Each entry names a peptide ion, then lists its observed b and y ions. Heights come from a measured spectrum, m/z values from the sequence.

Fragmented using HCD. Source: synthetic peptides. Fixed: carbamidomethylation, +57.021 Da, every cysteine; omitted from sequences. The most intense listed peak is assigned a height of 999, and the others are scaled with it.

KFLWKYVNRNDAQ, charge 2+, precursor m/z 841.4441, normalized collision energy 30
mz 147.08 rel 140 label y1; mz 218.11 rel 60 label y2; mz 276.17 rel 110 label b2; mz 389.25 rel 260 label b3; mz 554.28 rel 80 label y9++; mz 575.33 rel 260 label b4; mz 603.28 rel 50 label y5; mz 647.32 rel 100 label y10++
mz 675.38 rel 50 label b10++; mz 703.43 rel 190 label b5; mz 703.86 rel 180 label y11++; mz 717.33 rel 300 label y6; mz 732.89 rel 210 label b11++; mz 768.41 rel 220 label b12++; mz 777.40 rel 200 label y12++; mz 816.40 rel 390 label y7
mz 866.49 rel 50 label b6; mz 965.56 rel 60 label b7; mz 979.46 rel 999 label y8; mz 1107.55 rel 659 label y9; mz 1293.63 rel 490 label y10; mz 1406.72 rel 160 label y11; mz 1553.79 rel 40 label y12

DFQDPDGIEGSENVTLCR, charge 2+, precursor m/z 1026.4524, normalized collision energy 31
mz 175.12 rel 100 label y1; mz 263.10 rel 190 label b2; mz 335.15 rel 190 label y2; mz 391.16 rel 150 label b3; mz 448.23 rel 150 label y3; mz 506.19 rel 140 label b4; mz 549.28 rel 430 label y4; mz 603.24 rel 10 label b5
mz 648.35 rel 60 label y5; mz 762.39 rel 160 label y6; mz 773.86 rel 500 label y14++; mz 775.29 rel 70 label b7; mz 831.38 rel 40 label y15++; mz 888.37 rel 160 label b8; mz 891.44 rel 140 label y7; mz 978.47 rel 160 label y8
mz 1017.42 rel 80 label b9; mz 1035.49 rel 749 label y9; mz 1164.53 rel 999 label y10; mz 1277.62 rel 120 label y11; mz 1334.64 rel 370 label y12; mz 1449.66 rel 130 label y13; mz 1503.62 rel 10 label b14; mz 1546.72 rel 749 label y14
mz 1661.74 rel 140 label y15

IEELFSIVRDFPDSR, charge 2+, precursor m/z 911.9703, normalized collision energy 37
mz 175.12 rel 90 label y1; mz 243.13 rel 150 label b2; mz 262.15 rel 999 label y2; mz 372.18 rel 160 label b3; mz 377.18 rel 10 label y3; mz 474.23 rel 30 label y4; mz 485.26 rel 30 label b4; mz 621.30 rel 220 label y5
mz 726.39 rel 40 label y12++; mz 736.33 rel 30 label y6; mz 790.91 rel 40 label y13++; mz 1191.61 rel 20 label y10; mz 1202.64 rel 140 label b10; mz 1349.71 rel 10 label b11; mz 1561.79 rel 170 label b13

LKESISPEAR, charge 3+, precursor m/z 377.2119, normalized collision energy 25
mz 175.12 rel 40 label y1; mz 236.63 rel 719 label y4++; mz 242.19 rel 30 label b2; mz 246.16 rel 260 label y2; mz 280.15 rel 140 label y5++; mz 329.69 rel 70 label b6++; mz 371.23 rel 10 label b3; mz 375.20 rel 220 label y3
mz 458.26 rel 80 label b4; mz 472.25 rel 999 label y4; mz 508.77 rel 30 label y9++; mz 559.28 rel 190 label y5; mz 571.34 rel 70 label b5; mz 658.38 rel 30 label b6

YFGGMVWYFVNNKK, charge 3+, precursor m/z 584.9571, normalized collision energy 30
mz 147.11 rel 171 label y1; mz 275.21 rel 86 label y2; mz 311.14 rel 257 label b2; mz 375.22 rel 29 label y6++; mz 389.25 rel 114 label y3; mz 456.75 rel 114 label y7++; mz 503.29 rel 257 label y4; mz 549.79 rel 285 label y8++
mz 556.22 rel 29 label b5; mz 599.32 rel 171 label y9++; mz 602.36 rel 371 label y5; mz 655.29 rel 29 label b6; mz 693.36 rel 86 label y11++; mz 721.87 rel 828 label y12++; mz 749.43 rel 856 label y6; mz 795.40 rel 342 label y13++
mz 841.37 rel 114 label b7; mz 912.49 rel 999 label y7; mz 1098.57 rel 942 label y8; mz 1197.64 rel 114 label y9

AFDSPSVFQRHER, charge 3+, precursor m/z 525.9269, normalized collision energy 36
mz 175.12 rel 250 label y1; mz 219.11 rel 160 label b2; mz 304.16 rel 20 label y2; mz 334.14 rel 50 label b3; mz 436.73 rel 20 label y6++; mz 441.22 rel 90 label y3; mz 486.26 rel 20 label y7++; mz 529.78 rel 80 label y8++
mz 578.30 rel 480 label y9++; mz 621.82 rel 999 label y10++; mz 679.33 rel 849 label y11++; mz 752.87 rel 70 label y12++; mz 872.45 rel 10 label y6

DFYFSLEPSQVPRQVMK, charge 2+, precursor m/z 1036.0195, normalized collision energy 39
mz 147.11 rel 112 label y1; mz 263.10 rel 874 label b2; mz 278.15 rel 62 label y2; mz 377.22 rel 37 label y3; mz 426.17 rel 412 label b3; mz 505.28 rel 50 label y4; mz 573.23 rel 62 label b4; mz 585.33 rel 62 label y10++
mz 660.27 rel 25 label b5; mz 661.38 rel 25 label y5; mz 758.43 rel 425 label y6; mz 857.50 rel 125 label y7; mz 985.56 rel 62 label y8; mz 1072.59 rel 75 label y9; mz 1169.65 rel 999 label y10; mz 1298.69 rel 150 label y11
mz 1411.77 rel 37 label y12; mz 1498.80 rel 37 label y13

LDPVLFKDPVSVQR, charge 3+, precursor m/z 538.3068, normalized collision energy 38
mz 175.12 rel 120 label y1; mz 229.12 rel 100 label b2; mz 303.18 rel 60 label y2; mz 326.17 rel 20 label b3; mz 402.25 rel 70 label y3; mz 425.24 rel 40 label b4; mz 464.76 rel 100 label b8++; mz 489.28 rel 609 label y4
mz 538.30 rel 80 label y9++; mz 588.35 rel 110 label y5; mz 594.84 rel 60 label y10++; mz 644.37 rel 40 label y11++; mz 685.40 rel 999 label y6; mz 692.90 rel 40 label y12++; mz 750.41 rel 20 label y13++; mz 800.43 rel 280 label y7
mz 928.52 rel 150 label y8; mz 1075.59 rel 110 label y9; mz 1188.67 rel 50 label y10

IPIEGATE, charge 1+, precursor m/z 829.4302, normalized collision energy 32
mz 211.14 rel 999 label b2; mz 249.11 rel 230 label y2; mz 324.23 rel 200 label b3; mz 453.27 rel 579 label b4; mz 506.21 rel 200 label y5; mz 510.29 rel 260 label b5; mz 581.33 rel 210 label b6; mz 716.35 rel 969 label y7

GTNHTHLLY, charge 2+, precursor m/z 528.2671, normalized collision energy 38
mz 159.08 rel 70 label b2; mz 182.08 rel 400 label y1; mz 295.17 rel 310 label y2; mz 324.65 rel 559 label b6++; mz 381.19 rel 460 label b7++; mz 410.18 rel 120 label b4; mz 437.73 rel 50 label b8++; mz 511.23 rel 270 label b5
mz 545.31 rel 30 label y4; mz 646.36 rel 10 label y5; mz 648.28 rel 999 label b6; mz 761.37 rel 290 label b7; mz 783.41 rel 20 label y6; mz 874.45 rel 20 label b8; mz 897.46 rel 20 label y7

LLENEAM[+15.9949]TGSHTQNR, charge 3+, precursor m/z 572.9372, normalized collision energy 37
mz 175.12 rel 180 label y1; mz 227.18 rel 559 label b2; mz 289.16 rel 220 label y2; mz 328.17 rel 140 label y5++; mz 356.22 rel 40 label b3; mz 371.68 rel 50 label y6++; mz 400.19 rel 190 label y7++; mz 417.22 rel 260 label y3
mz 450.72 rel 300 label y8++; mz 518.27 rel 649 label y4; mz 524.24 rel 240 label y9++; mz 559.75 rel 300 label y10++; mz 624.28 rel 120 label y11++; mz 655.33 rel 460 label y5; mz 681.30 rel 140 label y12++; mz 742.36 rel 350 label y6
mz 745.82 rel 110 label y13++; mz 799.38 rel 839 label y7; mz 802.36 rel 40 label y14++; mz 900.43 rel 999 label y8; mz 1047.46 rel 210 label y9; mz 1118.50 rel 140 label y10; mz 1247.54 rel 30 label y11; mz 1361.59 rel 10 label y12

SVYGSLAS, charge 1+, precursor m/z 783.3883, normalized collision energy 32
mz 177.09 rel 389 label y2; mz 187.11 rel 999 label b2; mz 290.17 rel 194 label y3; mz 350.17 rel 555 label b3; mz 377.20 rel 111 label y4; mz 407.19 rel 527 label b4; mz 494.22 rel 500 label b5; mz 597.29 rel 389 label y6
mz 607.31 rel 166 label b6